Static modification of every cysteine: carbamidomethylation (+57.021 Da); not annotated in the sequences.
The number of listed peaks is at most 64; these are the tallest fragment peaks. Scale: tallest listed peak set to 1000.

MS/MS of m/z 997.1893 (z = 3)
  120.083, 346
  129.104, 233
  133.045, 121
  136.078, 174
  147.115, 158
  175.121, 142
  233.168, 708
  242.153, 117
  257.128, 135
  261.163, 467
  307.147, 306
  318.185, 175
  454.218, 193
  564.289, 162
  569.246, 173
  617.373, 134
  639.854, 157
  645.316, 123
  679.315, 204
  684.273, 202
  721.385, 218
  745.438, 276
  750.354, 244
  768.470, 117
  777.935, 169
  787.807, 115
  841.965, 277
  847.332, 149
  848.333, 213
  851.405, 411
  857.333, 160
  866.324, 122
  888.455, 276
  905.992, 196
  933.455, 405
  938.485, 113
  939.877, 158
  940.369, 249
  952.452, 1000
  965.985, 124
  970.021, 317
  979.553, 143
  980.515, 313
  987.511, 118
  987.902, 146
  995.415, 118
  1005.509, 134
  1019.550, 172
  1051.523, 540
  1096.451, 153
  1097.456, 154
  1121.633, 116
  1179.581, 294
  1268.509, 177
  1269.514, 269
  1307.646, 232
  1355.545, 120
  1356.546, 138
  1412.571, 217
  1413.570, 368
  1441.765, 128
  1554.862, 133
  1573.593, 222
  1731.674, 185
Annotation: 120.083: immonium F | 136.078: immonium Y | 175.121: y_1 | 233.168: internal FL-CO | 242.153: internal LQ | 257.128: internal QQ | 261.163: internal FL | 564.289: y_4 | 617.373: b_5 | 639.854: b_11^2 | 645.316: y_11-H2O^2 | 679.315: y_5 | 721.385: b_12^2 | 745.438: b_6 | 750.354: y_6 | 777.935: b_13^2 | 841.965: b_14^2 | 851.405: y_7 | 888.455: y_8-CH4SO | 905.992: b_15^2 | 952.452: y_8 | 970.021: b_16^2 | 979.553: b_8 | 1019.550: b_17^2 | 1051.523: y_9 | 1179.581: y_10 | 1307.646: y_11 | 1441.765: b_12 | 1554.862: b_13
Suggested sequence: IDKFLQPHEVAYLQQQVTTADEM[Oxidation]LR (prob. 99%)
Mods: oxidation on M23
Molecular formula: C132H209N35O42S
Monoisotopic mass: 2988.5015 Da
Observed mass: 2988.546 Da

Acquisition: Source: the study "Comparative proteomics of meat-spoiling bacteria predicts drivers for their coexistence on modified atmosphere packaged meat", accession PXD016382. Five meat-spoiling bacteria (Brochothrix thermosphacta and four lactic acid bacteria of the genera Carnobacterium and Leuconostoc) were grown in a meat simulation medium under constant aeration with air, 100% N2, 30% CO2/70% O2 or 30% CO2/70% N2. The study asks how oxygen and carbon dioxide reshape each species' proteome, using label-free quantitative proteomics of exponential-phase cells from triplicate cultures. Recorded for this sample: material: bacterial cells; medium: meat simulation medium; time: exponential growth phase. Cleavage enzyme: trypsin. Mass spectrometer: Q Exactive HF-X. Fragmentation method: HCD.